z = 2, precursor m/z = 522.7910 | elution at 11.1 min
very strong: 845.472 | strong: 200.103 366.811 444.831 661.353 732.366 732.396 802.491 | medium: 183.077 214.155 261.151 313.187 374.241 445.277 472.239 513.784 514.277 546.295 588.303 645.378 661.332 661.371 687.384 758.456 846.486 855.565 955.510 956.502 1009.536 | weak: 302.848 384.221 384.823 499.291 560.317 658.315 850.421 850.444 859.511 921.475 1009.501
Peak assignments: 374.24 [y4], 445.28 [y5 +A], 661.35 [y7 +TD], 732.40 [y8 +A], 845.47 [y9 +L], 200.10 [b2 +AQ], 313.19 [b3 +L], 384.22 [b4 +A], 956.50 [y10-NH3], 183.08 [b2-NH3], 513.78 [parent-H2O^2+], 514.28 [parent-NH3^2+]
Sequences that fit:
#1 AQLATDALGGK (confidence 99%)
Modified residues: none; Elemental formula: C44H77N13O16; Calculated monoisotopic mass: 1043.5611 Da; Error: +6.0 ppm; Share of listed intensity explained: 50%; Neutral mass: 1043.567 Da; Order taken from the database: A1-Q2, T5-D6, L8-K11

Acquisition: Proteins were digested with trypsin. Instrument for these spectra: Q Exactive HF.